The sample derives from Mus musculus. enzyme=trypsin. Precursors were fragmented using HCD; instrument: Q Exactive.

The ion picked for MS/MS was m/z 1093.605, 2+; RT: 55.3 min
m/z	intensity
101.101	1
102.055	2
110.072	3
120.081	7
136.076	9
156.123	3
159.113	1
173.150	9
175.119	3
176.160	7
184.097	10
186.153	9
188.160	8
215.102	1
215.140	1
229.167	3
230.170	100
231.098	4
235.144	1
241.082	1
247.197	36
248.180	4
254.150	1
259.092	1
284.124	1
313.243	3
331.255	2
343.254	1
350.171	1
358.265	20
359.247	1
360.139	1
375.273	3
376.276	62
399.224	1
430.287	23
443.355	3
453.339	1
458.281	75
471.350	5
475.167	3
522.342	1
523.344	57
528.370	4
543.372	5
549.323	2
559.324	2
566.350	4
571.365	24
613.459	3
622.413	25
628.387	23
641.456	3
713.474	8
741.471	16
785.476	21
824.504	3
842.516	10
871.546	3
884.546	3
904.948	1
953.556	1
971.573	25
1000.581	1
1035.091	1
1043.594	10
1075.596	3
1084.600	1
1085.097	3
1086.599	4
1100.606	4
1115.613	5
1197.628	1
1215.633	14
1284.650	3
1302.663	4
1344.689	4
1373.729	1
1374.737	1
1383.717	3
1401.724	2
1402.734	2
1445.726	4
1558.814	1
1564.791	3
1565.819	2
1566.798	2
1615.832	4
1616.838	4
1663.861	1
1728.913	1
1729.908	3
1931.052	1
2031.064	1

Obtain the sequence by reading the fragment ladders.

Precursor neutral mass is 2185.195 Da (m/z 1093.605, charge state 2+).

y series, read from the C-terminus, starting from water plus a proton (19.018):
y1 376.276: +357.258 = K(+229.16)
y2 523.344: +147.068 = F
y3 622.413: +99.069 = V
y4 785.476: +163.063 = Y
y5 884.546: +99.070 = V
y7 1086.599: +202.053 = possibly D + S
y9 1344.689: +258.090 = a mass that would fit E + E
y10 1445.726: +101.037 = T
y11 1558.814: +113.088 = L/I
y12 1615.832: +57.018 = G
y13 1728.913: +113.081 = L/I
Gap between the last y ion and the whole peptide (MH+): 457.29 = possibly D + L/I, or E + V, after taking off the terminal +229.16

Starting from a proton (1.007), the b series reads from the N-terminus:
b? 458.281: +457.274 = possibly D + L/I, or E + V, or M + P, after taking off the terminal +229.16
b? 571.365: +113.084 = L/I
b? 628.387: +57.022 = G
b? 741.471: +113.084 = L/I
b? 842.516: +101.045 = T
b? 971.573: +129.057 = E
b? 1100.606: +129.033 = E
b? 1215.633: +115.027 = D
b? 1302.663: +87.030 = S
b? 1401.724: +99.061 = V
b? 1564.791: +163.067 = Y
b? 1663.861: +99.070 = V
Beyond the last b ion, up to the whole peptide (MH+, less water): 504.33 = possibly F + K(+229.16)

Result: <gap 457.274>LGLTEEDSVYVFK(tmt), incomplete where a mass is shown. Mass does not tell L from I, so L stands for either.

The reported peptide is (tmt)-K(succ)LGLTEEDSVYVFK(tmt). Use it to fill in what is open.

457.274: (tmt)-K(succ), 457.274 by calculation
Total: 2185.192 Da calculated, 2185.195 Da from the precursor.

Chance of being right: 90%
What each peak is: 102.06 [imm. E], 120.08 [imm. F], 136.08 [imm. Y], 215.14 [internal LT], 230.17 [whole tag], 231.10 [internal TE], 241.08 [internal EE-H2O], 259.09 [internal EE], 350.17 [internal SVY], 358.27 [y1-H2O], 359.25 [y1-NH3], 360.14 [internal TEE], 376.28 [y1], 430.29 [a1], 458.28 [b1], 475.17 [internal TEED], 523.34 [y2], 543.37 [a2], 571.37 [b2], 622.41 [y3], 628.39 [b3], 713.47 [a4], 741.47 [b4], 785.48 [y4], 824.50 [b5-H2O], 842.52 [b5], 884.55 [y5], 953.56 [b6-H2O], 971.57 [b6], 1084.60 [precursor-H2O 2+], 1085.10 [precursor-NH3 2+], 1086.60 [y7], 1100.61 [b7], 1197.63 [b8-H2O], 1215.63 [b8], 1284.65 [b9-H2O], 1302.66 [b9], 1344.69 [y9], 1373.73 [a10], 1374.74 [a10 iso1], 1383.72 [b10-H2O], 1401.72 [b10], 1402.73 [b10 iso1], 1445.73 [y10], 1558.81 [y11], 1564.79 [b11], 1615.83 [y12], 1616.84 [y12 iso1], 1663.86 [b12], 1728.91 [y13]